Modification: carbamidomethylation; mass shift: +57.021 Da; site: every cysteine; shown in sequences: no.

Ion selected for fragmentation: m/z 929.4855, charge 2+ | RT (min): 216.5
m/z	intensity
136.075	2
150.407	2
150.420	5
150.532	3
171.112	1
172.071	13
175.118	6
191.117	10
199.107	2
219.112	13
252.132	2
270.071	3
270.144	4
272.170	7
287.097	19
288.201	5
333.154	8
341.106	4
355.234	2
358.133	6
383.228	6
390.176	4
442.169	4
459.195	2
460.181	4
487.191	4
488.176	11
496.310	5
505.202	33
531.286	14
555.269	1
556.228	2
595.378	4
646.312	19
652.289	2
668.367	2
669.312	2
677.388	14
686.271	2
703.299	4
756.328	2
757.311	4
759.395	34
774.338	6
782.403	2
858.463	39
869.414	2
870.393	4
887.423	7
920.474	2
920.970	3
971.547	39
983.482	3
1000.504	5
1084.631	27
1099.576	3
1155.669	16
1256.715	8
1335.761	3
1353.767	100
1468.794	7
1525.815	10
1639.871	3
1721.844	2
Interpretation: FANGDPTALLVIDNELR (0.99)
Molecular formula: C82H132N22O27 | Monoisotopic mass: 1856.9632 Da | Explained intensity: 91% | Bond coverage: 14 of 16 | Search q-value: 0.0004
Fragment annotation: 171.112 [internal-PT-CO]; 172.071 [internal-NG]; 175.118 [y1]; 191.117 [a2]; 199.107 [internal-PT]; 219.112 [b2]; 252.132 [internal-PTA-H2O]; 270.144 [internal-PTA]; 287.097 [internal-NGD]; 288.201 [y2]; 333.154 [b3]; 358.133 [internal-ANGD]; 383.228 [internal-PTAL]; 390.176 [b4]; 487.191 [b5-H2O]; 488.176 [b5-NH3]; 496.310 [internal-PTALL]; 505.202 [b5]; 531.286 [y4]; 595.378 [internal-PTALLV]; 646.312 [y5]; 677.388 [y12 2+]; 686.271 [b7-NH3]; 703.299 [b7]; 756.328 [b8-H2O]; 757.311 [b8-NH3]; 759.395 [y6]; 774.338 [b8]; 858.463 [y7]; 869.414 [b9-H2O]; 870.393 [b9-NH3]; 887.423 [b9]; 920.474 [prec-H2O 2+]; 920.970 [prec-NH3 2+]; 971.547 [y8]; 983.482 [b10-NH3]; 1000.504 [b10]; 1084.631 [y9]; 1099.576 [b11]; 1155.669 [y10]; 1256.715 [y11]; 1335.761 [y12-H2O]; 1353.767 [y12]; 1468.794 [y13]; 1525.815 [y14]; 1639.871 [y15]

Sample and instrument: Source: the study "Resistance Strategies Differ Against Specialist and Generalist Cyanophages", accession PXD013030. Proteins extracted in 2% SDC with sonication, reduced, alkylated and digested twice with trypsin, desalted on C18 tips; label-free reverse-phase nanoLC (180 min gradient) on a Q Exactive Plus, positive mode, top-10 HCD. Conditions of this sample: organism: Synechococcus; treatment: cyanophage infection. The enzyme used for digestion was trypsin. The spectra were recorded with HCD fragmentation.